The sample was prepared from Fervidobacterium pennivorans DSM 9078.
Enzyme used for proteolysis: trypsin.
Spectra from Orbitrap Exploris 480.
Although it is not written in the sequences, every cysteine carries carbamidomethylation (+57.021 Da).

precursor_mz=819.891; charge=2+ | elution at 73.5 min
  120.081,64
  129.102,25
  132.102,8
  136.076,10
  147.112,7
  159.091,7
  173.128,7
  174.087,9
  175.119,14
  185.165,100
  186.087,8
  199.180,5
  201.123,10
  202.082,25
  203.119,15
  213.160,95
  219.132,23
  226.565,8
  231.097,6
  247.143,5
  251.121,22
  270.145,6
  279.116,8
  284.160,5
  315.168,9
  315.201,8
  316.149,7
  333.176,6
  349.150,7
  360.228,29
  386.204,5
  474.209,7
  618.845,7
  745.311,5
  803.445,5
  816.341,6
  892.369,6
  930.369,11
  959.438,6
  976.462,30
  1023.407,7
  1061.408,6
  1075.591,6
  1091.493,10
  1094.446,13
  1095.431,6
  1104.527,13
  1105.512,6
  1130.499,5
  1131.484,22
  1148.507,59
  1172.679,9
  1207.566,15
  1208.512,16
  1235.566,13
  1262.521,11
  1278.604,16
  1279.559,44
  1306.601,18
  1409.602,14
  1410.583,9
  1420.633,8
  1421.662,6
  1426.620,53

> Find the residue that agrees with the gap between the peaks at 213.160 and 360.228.
The residue mass of phenylalanine (F) is 147.068, which matches the gap of 147.068.

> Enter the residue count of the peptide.
The peptide has 15 residues.

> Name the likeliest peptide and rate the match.
LVFMGDGRNNMANSL (99%)

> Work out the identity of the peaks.
immonium F at 120.081, y1+ at 132.102, NS-CO internal at 174.087, a2+ at 185.165, AN internal at 186.087, y2-H2O+ at 201.123, NS internal at 202.082, b2+ at 213.160, y2+ at 219.132, VF internal at 247.143, FM-CO internal at 251.121, FM internal at 279.116, y3-H2O+ at 315.168, y3-NH3+ at 316.149, y3+ at 333.176, b3+ at 360.228, y4-H2O+ at 386.204, y9-NH3+ at 959.438, y9+ at 976.462, y10+ at 1091.493, b10+ at 1104.527, y11-H2O+ at 1130.499, y11-NH3+ at 1131.484, y11+ at 1148.507, a11+ at 1207.566, b11+ at 1235.566, y12-NH3+ at 1262.521, a12+ at 1278.604, y12+ at 1279.559, b12+ at 1306.601, y13-NH3+ at 1409.602, b13+ at 1420.633, y13+ at 1426.620

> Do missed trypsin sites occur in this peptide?
Yes, 1; the enzyme did not cut after R8.

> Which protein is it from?
Ornithine carbamoyltransferase (argF, H9UC34), residues 158 to 172.